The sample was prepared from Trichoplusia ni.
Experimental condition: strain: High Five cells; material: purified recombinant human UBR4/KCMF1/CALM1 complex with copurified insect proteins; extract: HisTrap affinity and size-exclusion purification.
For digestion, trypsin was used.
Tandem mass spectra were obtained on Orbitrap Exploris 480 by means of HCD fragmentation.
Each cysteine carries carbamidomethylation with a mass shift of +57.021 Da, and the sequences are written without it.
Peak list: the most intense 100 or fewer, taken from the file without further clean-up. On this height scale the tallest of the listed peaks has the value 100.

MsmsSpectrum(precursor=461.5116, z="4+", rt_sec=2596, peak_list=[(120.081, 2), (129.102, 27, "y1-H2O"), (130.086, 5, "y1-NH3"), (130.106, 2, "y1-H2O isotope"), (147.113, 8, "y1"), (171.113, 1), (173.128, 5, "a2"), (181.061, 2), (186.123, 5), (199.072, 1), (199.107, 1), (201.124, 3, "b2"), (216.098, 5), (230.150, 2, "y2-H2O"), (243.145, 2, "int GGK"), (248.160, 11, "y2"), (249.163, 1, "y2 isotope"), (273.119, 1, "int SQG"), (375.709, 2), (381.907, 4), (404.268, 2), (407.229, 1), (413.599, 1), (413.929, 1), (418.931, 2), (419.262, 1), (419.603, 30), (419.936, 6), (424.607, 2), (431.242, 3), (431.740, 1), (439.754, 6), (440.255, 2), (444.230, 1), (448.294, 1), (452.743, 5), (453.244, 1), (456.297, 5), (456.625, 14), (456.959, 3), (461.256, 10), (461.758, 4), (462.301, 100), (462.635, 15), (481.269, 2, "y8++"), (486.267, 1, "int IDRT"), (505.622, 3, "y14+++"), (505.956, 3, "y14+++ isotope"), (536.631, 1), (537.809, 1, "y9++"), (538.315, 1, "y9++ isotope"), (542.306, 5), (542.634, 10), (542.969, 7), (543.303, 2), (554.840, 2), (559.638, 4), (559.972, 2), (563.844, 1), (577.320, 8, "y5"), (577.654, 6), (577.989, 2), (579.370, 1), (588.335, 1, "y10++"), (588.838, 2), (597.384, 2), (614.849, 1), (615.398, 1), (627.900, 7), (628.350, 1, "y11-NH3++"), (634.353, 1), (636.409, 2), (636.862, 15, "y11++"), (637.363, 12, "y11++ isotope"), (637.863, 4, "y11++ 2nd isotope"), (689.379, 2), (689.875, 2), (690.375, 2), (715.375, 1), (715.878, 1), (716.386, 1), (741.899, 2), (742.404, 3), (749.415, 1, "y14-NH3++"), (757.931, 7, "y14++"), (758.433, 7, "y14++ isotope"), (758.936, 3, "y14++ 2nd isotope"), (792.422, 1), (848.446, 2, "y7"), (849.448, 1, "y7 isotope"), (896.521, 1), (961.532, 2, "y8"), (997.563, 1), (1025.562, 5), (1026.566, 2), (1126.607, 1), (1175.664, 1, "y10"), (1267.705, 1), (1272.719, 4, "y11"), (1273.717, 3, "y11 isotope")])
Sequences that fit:
1) ISQGGKPTLIDRTVETK [0.99]
Calculated monoisotopic mass: 1842.0211 Da
Cleavages seen: 10 of 16
Taxon: Trichoplusia ni
Observed mass: 1842.017 Da